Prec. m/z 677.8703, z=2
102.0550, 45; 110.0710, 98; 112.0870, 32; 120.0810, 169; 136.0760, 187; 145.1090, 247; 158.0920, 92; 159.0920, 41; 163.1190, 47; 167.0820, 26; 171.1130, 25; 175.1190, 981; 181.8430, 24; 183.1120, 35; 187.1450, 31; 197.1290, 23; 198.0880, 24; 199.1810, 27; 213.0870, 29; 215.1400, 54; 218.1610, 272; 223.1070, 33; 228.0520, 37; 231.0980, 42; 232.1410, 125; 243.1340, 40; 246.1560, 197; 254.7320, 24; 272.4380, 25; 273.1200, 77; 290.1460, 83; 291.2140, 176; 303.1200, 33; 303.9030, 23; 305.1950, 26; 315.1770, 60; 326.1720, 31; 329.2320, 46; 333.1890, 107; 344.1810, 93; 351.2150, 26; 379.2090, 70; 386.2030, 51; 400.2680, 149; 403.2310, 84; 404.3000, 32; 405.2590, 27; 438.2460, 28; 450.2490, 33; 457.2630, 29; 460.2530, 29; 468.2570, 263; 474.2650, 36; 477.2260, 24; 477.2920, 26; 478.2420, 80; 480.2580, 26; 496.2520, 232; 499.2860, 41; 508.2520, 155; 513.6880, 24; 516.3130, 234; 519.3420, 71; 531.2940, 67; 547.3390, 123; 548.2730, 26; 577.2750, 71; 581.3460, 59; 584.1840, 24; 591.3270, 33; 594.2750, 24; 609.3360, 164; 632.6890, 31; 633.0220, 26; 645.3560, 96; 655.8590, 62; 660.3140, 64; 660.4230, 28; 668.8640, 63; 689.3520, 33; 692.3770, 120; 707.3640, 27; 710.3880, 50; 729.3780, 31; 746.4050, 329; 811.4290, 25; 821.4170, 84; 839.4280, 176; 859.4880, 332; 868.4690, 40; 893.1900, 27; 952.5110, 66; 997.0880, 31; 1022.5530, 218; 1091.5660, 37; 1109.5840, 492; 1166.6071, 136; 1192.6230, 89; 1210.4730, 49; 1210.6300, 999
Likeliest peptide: [iTRAQ4plex]-TSYLTELIDR [confident, 99%]
Molecular formula: C57[13C]3H99N14[15N]O20
Matched intensity: 62%
Bonds covered: 9 of 9
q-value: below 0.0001
Stretches of unproven order: none
Ion assignments: imm. E 102.0550, imm. R-NH3 112.0870, imm. Y 136.0760, whole tag 145.1090, y1-NH3 158.0920, y1 175.1190, int. LT-CO 187.1450, int. LT-H2O 197.1290, int. TE-H2O 213.0870, int. LT 215.1400, a1 218.1610, int. TE 231.0980, int. EL 243.1340, b1 246.1560, y2-NH3 273.1200, y2 290.1460, a2 305.1950, b2-H2O 315.1770, int. LTE-H2O 326.1720, b2 333.1890, int. LTE 344.1810, y3-NH3 386.2030, y3 403.2310, int. LTEL 457.2630, a3 468.2570, b3-H2O 478.2420, b3 496.2520, y4-NH3 499.2860, y4 516.3130, a4 581.3460, b4-H2O 591.3270, b4 609.3360, y5 645.3560, precursor-H2O++ 668.8640, b5-H2O 692.3770, b5 710.3880, y6-NH3 729.3780, y6 746.4050, a6 811.4290, b6-H2O 821.4170, b6 839.4280, y7 859.4880, b7 952.5110, y8 1022.5530, y9-H2O 1091.5660, y9 1109.5840

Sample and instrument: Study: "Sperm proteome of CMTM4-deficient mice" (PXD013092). Source organism: Mus musculus. Recorded for this sample: material: sperm; itraq mix: Cmtm4 knockout and wild type. Digestion enzyme: trypsin. MS used: Q Exactive.